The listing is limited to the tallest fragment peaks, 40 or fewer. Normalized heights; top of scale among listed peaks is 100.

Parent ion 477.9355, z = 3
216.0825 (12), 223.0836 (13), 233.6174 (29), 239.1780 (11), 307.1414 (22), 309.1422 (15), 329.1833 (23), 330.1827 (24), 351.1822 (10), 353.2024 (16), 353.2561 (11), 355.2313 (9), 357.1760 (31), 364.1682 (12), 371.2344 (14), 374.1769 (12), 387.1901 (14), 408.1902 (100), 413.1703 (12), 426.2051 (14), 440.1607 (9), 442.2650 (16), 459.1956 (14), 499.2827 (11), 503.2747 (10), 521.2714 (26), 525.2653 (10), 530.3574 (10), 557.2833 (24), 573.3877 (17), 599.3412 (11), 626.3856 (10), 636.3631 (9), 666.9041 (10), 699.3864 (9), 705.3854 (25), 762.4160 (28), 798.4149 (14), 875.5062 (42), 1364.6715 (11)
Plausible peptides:
  DIASGLIGALLTC[+57.0215]K	99%
Chemical formula: C62H110N16O20S
Calculated monoisotopic mass: 1430.7803 Da
Order not fixed by the main ion series: D1-S4, G5-L6, A9-L10, C13-K14
Explained peaks: 408.19 = y3, 875.51 = y8, 762.42 = y7, 521.27 = y4, 705.39 = y6, 557.28 = b6, 329.18 = internal IASG, 307.14 = y2, 353.20 = y6++, 387.19 = b4, 426.21 = b5-H2O, 503.27 = y4-H2O, 355.23 = internal LIGA

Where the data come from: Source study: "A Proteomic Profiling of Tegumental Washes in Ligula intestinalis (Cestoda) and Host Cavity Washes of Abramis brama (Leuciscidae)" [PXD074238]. Experimental condition: extract: PBS wash with protease inhibitors. Proteins were cut into peptides with trypsin. Instrument = timsTOF Pro.